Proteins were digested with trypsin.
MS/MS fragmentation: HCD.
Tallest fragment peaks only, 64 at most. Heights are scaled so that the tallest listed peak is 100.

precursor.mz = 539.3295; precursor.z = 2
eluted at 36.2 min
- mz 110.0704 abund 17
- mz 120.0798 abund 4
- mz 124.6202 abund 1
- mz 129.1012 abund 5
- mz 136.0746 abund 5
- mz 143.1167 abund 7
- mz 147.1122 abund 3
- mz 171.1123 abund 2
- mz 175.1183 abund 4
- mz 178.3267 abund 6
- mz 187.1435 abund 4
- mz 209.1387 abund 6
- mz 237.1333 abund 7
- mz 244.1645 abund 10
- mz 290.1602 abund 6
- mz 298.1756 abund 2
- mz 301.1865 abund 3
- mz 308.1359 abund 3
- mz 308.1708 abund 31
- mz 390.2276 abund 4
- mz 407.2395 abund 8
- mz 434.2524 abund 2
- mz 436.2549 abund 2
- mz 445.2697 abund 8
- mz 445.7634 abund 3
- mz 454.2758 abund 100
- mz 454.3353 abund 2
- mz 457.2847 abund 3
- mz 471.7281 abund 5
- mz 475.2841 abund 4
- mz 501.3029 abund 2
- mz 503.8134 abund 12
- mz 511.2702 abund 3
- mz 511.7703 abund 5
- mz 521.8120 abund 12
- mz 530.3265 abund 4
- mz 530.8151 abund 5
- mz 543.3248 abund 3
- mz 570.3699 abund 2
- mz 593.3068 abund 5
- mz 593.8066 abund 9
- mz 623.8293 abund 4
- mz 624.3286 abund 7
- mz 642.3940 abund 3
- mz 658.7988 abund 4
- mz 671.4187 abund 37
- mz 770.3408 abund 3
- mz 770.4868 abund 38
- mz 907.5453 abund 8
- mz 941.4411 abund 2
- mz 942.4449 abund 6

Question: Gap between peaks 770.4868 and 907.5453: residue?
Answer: gap=137.0585; residue=histidine (H); residue mass=137.0589

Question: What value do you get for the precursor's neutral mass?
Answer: 1076.644 Da, found by subtracting 1.00728 from the m/z and multiplying the difference by 2.

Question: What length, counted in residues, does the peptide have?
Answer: 10 residues.

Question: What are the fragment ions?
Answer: [(147.1122, "y1"), (244.1645, "y2"), (301.1865, "y3"), (457.2847, "y4"), (570.3699, "y5"), (671.4187, "y6"), (770.4868, "y7"), (907.5453, "y8"), (454.2758, "y8(2+)"), (503.8134, "y9(2+)"), (171.1123, "b2"), (308.1708, "b3"), (407.2395, "b4"), (129.1012, "y1-H2O"), (445.2697, "y8-H2O(2+)"), (445.7634, "y8-NH3(2+)"), (290.1602, "b3-H2O"), (143.1167, "a2"), (530.3265, "p-H2O(2+)"), (530.8151, "p-NH3(2+)"), (209.1387, "internal VH-CO"), (237.1333, "internal VH"), (110.0704, "imm(H)")]

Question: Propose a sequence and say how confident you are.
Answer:
* AVHVTIRGPK | secure, 99%

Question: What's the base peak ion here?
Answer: m/z 454.2758 = y8(2+); the last 8 residues (HVTIRGPK), charge 2+.

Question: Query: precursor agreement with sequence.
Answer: The calculated m/z comes out at 539.3300, for an error of -0.9 ppm.